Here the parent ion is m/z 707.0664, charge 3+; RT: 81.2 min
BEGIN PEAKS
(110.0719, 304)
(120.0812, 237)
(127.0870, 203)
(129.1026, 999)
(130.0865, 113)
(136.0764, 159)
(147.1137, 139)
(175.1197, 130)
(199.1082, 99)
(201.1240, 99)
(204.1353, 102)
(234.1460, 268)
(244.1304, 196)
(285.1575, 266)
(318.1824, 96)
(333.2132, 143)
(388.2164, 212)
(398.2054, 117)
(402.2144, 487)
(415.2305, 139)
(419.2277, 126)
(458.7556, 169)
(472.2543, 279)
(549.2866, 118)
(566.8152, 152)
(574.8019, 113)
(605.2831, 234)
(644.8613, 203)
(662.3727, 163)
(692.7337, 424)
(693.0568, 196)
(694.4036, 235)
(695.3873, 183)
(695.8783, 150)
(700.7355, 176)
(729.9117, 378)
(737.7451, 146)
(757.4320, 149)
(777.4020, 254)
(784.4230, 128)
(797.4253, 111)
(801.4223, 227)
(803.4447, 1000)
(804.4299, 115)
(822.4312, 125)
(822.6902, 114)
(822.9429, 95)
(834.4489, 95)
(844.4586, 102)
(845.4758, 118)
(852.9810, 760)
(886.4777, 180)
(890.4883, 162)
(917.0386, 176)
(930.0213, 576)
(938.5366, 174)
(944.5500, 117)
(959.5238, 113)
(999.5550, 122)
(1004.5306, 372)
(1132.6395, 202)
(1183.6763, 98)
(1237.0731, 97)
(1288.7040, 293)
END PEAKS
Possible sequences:
- SGVK(+43.01)VFAVGVKNIDLSEVSK (fairly high)
Mods: carbamylation on K4 | Chemical formula: C94H159N25O30 | Precursor error: +4.2 ppm | Share of listed intensity explained: 55% | Bond coverage: 15 of 19 | Species: Pogona vitticeps | Stretches of unproven order: S1-V3, G9-V10, S16-E17
Annotated peaks: 147.1137 y1 +K; 234.1460 y2 +S; 333.2132 y3 +V; 549.2866 y5 +SE; 662.3727 y6 +L; 777.4020 y7 +D; 890.4883 y8 +I; 1004.5306 y9 +N; 1132.6395 y10 +K; 566.8152 y10++; 1288.7040 y12 +GV; 644.8613 y12++; 694.4036 y13++ +V; 729.9117 y14++ +A; 803.4447 y15++ +F; 852.9810 y16++ +V; 938.5366 y17++ +K(+43.01); 244.1304 b3 +SGV; 415.2305 b4 +K(+43.01); 129.1026 y1-H2O; 130.0865 y1-NH3; 844.4586 y16-NH3++; 930.0213 y17-NH3++; 398.2054 b4-NH3; 201.1240 internal LS; 318.1824 internal VFA; 120.0812 imm(F)

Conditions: The study's record names Anolis carolinensis and Pogona vitticeps. Conditions of this sample: material: back skin. Digestion was done with trypsin. The spectra come from Orbitrap Exploris 480, and fragmentation was by HCD.